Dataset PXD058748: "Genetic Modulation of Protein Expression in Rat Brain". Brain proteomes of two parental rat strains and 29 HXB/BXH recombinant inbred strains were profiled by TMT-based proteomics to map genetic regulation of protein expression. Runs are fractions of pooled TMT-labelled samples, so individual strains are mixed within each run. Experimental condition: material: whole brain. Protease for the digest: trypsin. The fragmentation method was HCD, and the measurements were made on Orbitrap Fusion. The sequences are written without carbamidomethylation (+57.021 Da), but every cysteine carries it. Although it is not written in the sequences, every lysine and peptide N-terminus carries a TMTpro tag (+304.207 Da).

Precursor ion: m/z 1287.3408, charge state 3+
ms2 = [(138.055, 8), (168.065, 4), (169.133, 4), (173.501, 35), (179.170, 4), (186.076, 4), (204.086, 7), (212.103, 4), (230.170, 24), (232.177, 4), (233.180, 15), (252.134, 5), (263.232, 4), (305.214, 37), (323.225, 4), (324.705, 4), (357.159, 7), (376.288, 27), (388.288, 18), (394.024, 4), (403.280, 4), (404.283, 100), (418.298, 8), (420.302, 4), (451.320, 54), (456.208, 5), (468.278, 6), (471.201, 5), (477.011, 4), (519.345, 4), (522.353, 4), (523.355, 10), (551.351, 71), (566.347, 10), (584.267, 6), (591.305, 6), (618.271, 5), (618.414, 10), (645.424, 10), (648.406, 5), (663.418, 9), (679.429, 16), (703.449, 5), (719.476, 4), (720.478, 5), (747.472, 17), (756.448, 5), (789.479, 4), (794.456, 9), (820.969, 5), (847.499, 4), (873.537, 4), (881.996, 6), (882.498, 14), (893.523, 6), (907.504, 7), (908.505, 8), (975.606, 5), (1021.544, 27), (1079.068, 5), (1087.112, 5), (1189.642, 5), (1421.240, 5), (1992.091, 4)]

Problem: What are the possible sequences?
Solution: VFPVCNPATGEQVCEVQEADKVDIDK [99%]

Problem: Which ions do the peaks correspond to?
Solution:
451.320: y1
566.347: y2
679.429: y3
794.456: y4
893.523: y5
663.418: y6++
756.448: y8++
820.969: y9++
1079.068: y13++
404.283: b1
551.351: b2
648.406: b3
747.472: b4
907.504: b5
1021.544: b6
1189.642: b8
376.288: a1
523.355: a2
719.476: a4
212.103: int. NP
357.159: int. PVC
456.208: int. PATGE
471.201: int. PVCN
584.267: int. PATGEQ
305.214: intact tag